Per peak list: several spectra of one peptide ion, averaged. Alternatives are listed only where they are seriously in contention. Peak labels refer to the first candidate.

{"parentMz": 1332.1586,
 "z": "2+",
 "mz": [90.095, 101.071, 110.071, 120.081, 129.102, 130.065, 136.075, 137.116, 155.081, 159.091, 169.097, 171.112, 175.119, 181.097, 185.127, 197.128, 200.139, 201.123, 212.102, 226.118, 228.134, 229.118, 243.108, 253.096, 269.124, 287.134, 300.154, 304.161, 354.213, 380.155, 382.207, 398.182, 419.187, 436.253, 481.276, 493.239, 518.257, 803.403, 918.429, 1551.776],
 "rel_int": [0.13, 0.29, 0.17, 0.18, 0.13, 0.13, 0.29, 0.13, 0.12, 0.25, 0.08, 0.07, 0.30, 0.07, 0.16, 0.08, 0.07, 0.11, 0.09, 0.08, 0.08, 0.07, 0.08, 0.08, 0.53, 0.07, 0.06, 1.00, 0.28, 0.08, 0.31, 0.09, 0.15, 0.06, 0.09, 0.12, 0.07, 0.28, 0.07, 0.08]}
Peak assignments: 175.119 y1 | 304.161 y2 | 419.187 y3 | 518.257 y4 | 803.403 y6 | 918.429 y7 | 1551.776 y13 | 287.134 y2-17 | 398.182 b3-18 | 155.081 int PG | 200.139 int NI-28 | 201.123 int VT | 226.118 int QP | 228.134 int NI | 269.124 int PGN | 382.207 int PGNI | 481.276 int PGNIV | 101.071 imm Q | 136.075 imm Y | 159.091 imm W
Plausible peptides: {"WTQPGNIVTN[+0.9840]GAYTLKDWVVN[+0.9840]ER": "75%", "WTQPGN[+0.9840]IVTNGAYTLKDWVVN[+0.9840]ER": "15%"}
These differ only in where the modification sits.
From protein: Periplasmic oligopeptide-binding protein OppA (oppA, P23843) | Position in protein: 205-227

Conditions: Species of origin: Escherichia coli. Acquired with HCD fragmentation.